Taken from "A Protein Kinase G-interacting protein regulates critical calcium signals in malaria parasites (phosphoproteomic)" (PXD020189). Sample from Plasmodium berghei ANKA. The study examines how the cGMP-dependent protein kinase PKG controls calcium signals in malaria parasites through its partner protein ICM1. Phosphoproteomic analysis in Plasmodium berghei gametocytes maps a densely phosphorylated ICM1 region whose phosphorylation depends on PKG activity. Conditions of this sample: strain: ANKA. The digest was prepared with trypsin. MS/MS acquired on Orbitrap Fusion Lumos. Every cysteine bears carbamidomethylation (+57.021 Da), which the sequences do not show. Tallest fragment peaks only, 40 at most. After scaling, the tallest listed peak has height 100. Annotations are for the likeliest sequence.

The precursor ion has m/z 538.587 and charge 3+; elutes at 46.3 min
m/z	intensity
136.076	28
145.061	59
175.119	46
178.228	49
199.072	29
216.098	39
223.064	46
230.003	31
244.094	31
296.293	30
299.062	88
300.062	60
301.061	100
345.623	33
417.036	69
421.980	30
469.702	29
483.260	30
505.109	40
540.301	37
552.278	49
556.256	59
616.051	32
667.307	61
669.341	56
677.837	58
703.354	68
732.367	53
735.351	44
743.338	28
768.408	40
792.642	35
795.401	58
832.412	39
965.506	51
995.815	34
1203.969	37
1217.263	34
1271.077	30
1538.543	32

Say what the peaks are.
175.119 → y1
552.278 → y4
667.307 → y5
795.401 → y6
965.506 → y8
483.260 → y8(2+)
677.837 → y11(2+)
735.351 → y12(2+)
145.061 → b2
703.354 → y12-64(2+)
136.076 → imm Y

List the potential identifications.
SGDEM[+15.9949]IGLKDYVDR
Confidence: 99%

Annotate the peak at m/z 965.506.
m/z 965.506 = y8; the last 8 residues (GLKDYVDR), charge 1+.

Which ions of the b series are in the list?
b2.